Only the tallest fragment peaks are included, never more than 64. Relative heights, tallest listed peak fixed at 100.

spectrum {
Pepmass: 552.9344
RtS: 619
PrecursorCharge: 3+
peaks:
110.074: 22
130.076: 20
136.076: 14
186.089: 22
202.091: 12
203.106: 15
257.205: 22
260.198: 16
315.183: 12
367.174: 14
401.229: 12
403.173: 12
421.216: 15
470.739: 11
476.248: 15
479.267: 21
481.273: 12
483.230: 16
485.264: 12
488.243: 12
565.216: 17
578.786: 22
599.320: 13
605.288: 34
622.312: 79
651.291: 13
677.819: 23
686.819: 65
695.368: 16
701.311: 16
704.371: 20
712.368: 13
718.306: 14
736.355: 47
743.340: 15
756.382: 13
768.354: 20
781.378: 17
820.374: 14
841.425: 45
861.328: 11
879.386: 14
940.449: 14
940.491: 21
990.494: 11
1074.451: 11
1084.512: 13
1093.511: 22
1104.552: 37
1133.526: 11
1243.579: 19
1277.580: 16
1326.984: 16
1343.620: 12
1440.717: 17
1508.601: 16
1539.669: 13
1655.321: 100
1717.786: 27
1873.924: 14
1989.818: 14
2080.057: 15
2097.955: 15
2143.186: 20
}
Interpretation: ANVESSEVHVERATE - very high, 99%
Modified residues: none | Formula: C67H109N21O28 | Source protein: Syntaxin-12 (STX12, Q86Y82) | Protein positions: 221-235 | Protein's organism: Homo sapiens | Observed mass: 1655.781 Da | Order not fixed by the main ion series: A1-N2, S6-E7, R12-E15
Peak assignments: y11²⁺ (622.312) | y12²⁺ (686.819) | y13²⁺ (736.355) | y7 (841.425) | y5 (605.288) | y12-H2O²⁺ (677.819) | imm H (110.074) | y10²⁺ (578.786) | b2 (186.089) | y8 (940.491) | y6 (704.371) | y11 (1243.579) | b5-H2O (483.230) | y4 (476.248) | y7²⁺ (421.216) | y8²⁺ (470.739)

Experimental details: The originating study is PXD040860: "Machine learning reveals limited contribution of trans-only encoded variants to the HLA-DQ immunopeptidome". The sample is from Homo sapiens. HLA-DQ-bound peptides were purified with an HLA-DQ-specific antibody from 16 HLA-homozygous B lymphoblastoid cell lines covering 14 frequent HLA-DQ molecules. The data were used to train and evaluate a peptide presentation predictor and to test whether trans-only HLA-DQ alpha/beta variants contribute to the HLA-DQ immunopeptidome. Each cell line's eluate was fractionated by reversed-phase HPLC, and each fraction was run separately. Sample conditions: run type: fraction series; strain: IHW09013; material: HLA-homozygous B lymphoblastoid cells; medium: RPMI with 15% fetal bovine serum and sodium pyruvate; extract: HLA-DQ-bound peptides (SPVL3 antibody affinity eluate); fraction: RP-HPLC fraction 16. No enzymatic digestion preceded the measurement of these peptides. Spectrometer: TripleTOF 5600.